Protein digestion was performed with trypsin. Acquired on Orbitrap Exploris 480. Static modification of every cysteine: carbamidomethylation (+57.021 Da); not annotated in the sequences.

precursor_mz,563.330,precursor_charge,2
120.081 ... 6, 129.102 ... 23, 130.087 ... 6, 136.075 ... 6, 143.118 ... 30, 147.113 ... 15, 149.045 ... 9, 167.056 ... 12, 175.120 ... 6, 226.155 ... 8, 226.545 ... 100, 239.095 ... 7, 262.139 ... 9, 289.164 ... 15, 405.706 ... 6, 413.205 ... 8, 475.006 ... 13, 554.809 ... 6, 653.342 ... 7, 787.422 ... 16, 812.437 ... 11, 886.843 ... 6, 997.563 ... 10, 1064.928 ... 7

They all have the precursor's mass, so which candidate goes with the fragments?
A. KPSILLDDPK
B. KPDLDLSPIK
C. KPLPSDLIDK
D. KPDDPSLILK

Option C. Matched b and y ions per candidate: 3 for A, 3 for B, 5 for C and 3 for D.

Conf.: 0.99
Peak labels: 147.11 = y_1; 262.14 = y_2; 787.42 = y_7; 997.56 = y_9; 226.16 = b_2; 129.10 = y_1-H2O; 130.09 = y_1-NH3; 413.21 = internal LPSD